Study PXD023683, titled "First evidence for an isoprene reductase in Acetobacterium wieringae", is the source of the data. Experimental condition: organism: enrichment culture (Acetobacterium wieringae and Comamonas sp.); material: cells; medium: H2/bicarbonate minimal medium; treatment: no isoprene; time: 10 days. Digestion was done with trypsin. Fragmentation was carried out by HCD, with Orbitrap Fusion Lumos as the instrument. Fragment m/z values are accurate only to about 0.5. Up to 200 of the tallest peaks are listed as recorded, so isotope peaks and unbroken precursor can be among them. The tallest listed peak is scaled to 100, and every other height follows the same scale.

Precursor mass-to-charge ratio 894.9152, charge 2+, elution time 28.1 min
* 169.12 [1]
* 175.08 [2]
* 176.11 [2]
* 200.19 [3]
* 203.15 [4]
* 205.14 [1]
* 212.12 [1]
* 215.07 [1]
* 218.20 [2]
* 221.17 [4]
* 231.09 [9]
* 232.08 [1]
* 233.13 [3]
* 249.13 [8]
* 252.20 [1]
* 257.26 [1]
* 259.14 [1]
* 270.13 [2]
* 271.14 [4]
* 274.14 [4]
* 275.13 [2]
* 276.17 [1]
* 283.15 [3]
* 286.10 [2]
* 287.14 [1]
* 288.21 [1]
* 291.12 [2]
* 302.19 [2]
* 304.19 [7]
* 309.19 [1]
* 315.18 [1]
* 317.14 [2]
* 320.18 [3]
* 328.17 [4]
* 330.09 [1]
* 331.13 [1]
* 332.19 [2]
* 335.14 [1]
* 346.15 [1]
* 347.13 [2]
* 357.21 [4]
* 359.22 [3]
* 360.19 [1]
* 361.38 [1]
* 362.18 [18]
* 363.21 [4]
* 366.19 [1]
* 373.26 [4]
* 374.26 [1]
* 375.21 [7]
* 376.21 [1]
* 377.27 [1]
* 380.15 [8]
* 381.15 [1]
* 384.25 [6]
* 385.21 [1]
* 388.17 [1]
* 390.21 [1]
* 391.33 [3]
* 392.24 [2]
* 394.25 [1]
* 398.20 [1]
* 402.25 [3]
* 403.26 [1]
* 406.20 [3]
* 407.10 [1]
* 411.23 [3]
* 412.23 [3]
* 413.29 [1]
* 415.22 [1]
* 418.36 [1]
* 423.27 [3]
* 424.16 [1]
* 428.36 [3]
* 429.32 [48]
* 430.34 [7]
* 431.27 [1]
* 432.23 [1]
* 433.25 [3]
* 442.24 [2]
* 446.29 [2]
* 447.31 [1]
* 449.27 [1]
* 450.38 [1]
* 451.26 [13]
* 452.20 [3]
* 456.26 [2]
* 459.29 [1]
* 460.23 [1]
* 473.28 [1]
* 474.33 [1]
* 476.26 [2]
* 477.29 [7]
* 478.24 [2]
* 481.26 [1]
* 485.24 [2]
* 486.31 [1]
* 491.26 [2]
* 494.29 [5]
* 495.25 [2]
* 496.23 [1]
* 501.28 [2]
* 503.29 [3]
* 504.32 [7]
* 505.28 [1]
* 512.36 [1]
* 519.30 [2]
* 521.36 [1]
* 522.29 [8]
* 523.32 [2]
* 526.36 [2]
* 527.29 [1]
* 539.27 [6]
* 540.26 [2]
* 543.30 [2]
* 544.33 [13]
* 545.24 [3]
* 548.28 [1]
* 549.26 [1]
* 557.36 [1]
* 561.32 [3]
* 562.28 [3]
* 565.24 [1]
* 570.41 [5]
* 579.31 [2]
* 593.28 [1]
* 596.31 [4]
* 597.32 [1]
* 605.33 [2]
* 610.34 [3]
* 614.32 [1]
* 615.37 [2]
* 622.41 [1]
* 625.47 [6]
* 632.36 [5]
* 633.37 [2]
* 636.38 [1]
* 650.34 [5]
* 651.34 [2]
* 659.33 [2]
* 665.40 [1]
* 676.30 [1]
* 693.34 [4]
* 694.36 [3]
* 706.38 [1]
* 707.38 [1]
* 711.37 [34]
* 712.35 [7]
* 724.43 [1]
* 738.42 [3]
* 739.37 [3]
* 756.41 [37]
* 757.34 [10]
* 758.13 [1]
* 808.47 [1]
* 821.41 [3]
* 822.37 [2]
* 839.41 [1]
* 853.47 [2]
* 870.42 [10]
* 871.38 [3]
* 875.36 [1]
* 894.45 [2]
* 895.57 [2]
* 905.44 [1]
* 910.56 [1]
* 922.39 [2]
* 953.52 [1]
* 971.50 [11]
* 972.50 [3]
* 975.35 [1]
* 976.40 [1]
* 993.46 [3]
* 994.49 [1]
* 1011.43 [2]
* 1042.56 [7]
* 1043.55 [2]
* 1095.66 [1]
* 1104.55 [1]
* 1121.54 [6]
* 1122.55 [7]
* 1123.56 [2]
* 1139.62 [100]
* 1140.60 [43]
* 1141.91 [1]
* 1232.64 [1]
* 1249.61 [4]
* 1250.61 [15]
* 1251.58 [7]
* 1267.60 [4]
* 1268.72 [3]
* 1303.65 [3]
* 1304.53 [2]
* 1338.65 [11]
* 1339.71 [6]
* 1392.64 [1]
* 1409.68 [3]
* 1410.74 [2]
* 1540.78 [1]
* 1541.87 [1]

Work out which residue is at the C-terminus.
Lysine (K)

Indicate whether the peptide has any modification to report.
None.

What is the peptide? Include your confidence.
FTMAAQPATNPDDPNAK (confidence 0.99)

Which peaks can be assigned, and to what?
200.19  y2-18
218.20  y2
221.17  a2
231.09  b2-18
249.13  b2
332.19  y3
362.18  b3-18
380.15  b3
381.15  b3 M+1
412.23  y4-17
423.27  a4
429.32  y4
430.34  y4 M+1
433.25  b4-18
451.26  b4
452.20  b4 M+1
494.29  a5
504.32  b5-18
505.28  b5-18 M+1
522.29  b5
523.32  b5 M+1
544.33  y5
545.24  y5 M+1
632.36  b6-18
650.34  b6
651.34  b6 M+1
738.42  y7-18
739.37  y7-17
756.41  y7
757.34  y7 M+1
821.41  y16(2+)
870.42  y8
871.38  y8 M+1
971.50  y9
972.50  y9 M+1
1042.56  y10
1043.55  y10 M+1
1121.54  y11-18
1122.55  y11-17
1123.56  y11-17 M+1
1139.62  y11
1140.60  y11 M+1
1249.61  y12-18
1250.61  y12-17
1251.58  y12-17 M+1
1267.60  y12
1268.72  y12 M+1
1338.65  y13
1339.71  y13 M+1
1409.68  y14
1410.74  y14 M+1

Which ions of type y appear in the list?
y2, y3, y4, y5, y7, y8, y9, y10, y11, y12, y13, y14 and y16.

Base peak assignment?
m/z 1139.62 is assigned as y11, that is, the last 11 residues (PATNPDDPNAK), charge 1+.